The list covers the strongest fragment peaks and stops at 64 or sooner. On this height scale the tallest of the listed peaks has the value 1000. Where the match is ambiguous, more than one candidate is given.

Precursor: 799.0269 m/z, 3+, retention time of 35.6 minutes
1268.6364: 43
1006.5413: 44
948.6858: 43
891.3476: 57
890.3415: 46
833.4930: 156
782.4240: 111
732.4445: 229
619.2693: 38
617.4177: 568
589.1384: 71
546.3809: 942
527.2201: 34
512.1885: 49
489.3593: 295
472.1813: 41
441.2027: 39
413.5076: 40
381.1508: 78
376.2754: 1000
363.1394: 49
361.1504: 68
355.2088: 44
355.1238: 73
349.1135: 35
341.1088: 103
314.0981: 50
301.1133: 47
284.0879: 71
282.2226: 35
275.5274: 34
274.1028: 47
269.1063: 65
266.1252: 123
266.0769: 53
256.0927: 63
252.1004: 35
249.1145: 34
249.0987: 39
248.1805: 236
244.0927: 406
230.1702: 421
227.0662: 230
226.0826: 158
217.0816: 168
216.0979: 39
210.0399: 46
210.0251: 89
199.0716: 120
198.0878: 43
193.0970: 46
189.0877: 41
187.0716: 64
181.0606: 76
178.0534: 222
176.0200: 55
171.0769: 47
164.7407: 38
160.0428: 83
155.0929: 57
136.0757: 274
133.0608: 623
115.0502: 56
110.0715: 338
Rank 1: DQGGYTMHQDQEGDTDAGLK(+229.16) (high)
Modified residues: a TMT 6/10/11-plex tag on K20
Chemical formula: C95[13C]4H152N27[15N]O39S
Theoretical neutral mass: 2394.0597 Da
Precursor mass error: -0.3 ppm
Matched intensity: 69%
Cleavages seen: 9 of 19
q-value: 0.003
Protein match: Microtubule-associated protein tau (MAPT, P10636)
Species: Homo sapiens
Interpreted peaks:
ion	m/z
immonium H	110.0715
int GG	115.0502
immonium Y	136.0757
int EG	187.0716
int DT-CO	189.0877
int DT-H2O	199.0716
a2	216.0979
int DT	217.0816
b2-H2O	226.0826
b2-NH3	227.0662
tag ion	230.1702
b2	244.0927
int GDT-H2O	256.0927
int HQ	266.1252
int MH	269.1063
int GDT	274.1028
b3-NH3	284.0879
b3	301.1133
b4-NH3	341.1088
y1	376.2754
int HQD	381.1508
y2	489.3593
int MHQD	512.1885
y3	546.3809
y4	617.4177
y5	732.4445
y6	833.4930
b8	890.3415

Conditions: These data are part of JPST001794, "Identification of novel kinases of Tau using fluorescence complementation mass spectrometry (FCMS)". Material from Homo sapiens was analysed. Experimental condition: treatment: in vitro phosphorylation by ZAP70. Proteins were proteolysed with trypsin.